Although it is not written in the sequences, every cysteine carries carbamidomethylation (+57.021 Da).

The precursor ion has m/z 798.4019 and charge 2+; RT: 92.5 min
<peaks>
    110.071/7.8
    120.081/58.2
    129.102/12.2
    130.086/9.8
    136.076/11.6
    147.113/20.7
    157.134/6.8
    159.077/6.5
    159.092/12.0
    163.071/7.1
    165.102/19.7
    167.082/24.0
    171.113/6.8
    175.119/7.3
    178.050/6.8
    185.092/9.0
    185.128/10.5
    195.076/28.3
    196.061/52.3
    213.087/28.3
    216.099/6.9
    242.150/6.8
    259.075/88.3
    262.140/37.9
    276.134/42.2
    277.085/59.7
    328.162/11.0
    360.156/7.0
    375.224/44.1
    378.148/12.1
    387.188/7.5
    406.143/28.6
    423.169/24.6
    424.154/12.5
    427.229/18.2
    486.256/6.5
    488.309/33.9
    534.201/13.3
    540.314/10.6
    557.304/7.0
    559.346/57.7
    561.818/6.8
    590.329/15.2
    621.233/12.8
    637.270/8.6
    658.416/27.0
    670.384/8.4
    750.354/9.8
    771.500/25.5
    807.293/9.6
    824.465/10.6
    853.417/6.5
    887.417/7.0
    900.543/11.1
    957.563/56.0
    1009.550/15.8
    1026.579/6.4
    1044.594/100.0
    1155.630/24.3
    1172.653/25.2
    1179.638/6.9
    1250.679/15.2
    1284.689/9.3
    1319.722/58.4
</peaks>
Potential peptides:
#1 EM[+15.9949]FQSGELVALLDK (confidence 99%)
Error: -1.3 ppm
Intensity explained: 72%
Source protein: Glutaredoxin (grxD, A0ABX6EJC5)
Location: 90-103
Precursor neutral mass: 1594.789 Da
Order not shown by the fragments: E1-M2
Explained peaks: 147.113 = y1; 262.140 = y2; 375.224 = y3; 488.309 = y4; 559.346 = y5; 658.416 = y6; 771.500 = y7; 900.543 = y8; 957.563 = y9; 1044.594 = y10; 1172.653 = y11; 1319.722 = y12; 277.085 = b2; 424.154 = b3; 129.102 = y1-H2O; 130.086 = y1-NH3; 1026.579 = y10-H2O; 1155.630 = y11-NH3; 213.087 = b2-CH4SO; 259.075 = b2-H2O; 360.156 = b3-CH4SO; 406.143 = b3-H2O; 534.201 = b4-H2O; 621.233 = b5-H2O; 807.293 = b7-H2O; 157.134 = int AL-CO; 171.113 = int VA; 185.128 = int AL; 216.099 = int QS; 276.134 = int FQ; 387.188 = int SGEL; 423.169 = int M[+15.9949]FQ; 120.081 = Imm-F

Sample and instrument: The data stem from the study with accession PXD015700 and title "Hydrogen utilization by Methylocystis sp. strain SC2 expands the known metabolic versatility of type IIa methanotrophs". Origin (species): Methylocystis hydrogenophila. The sample: strain: SC2; material: cells. For digestion, trypsin was used. Spectra from Q Exactive.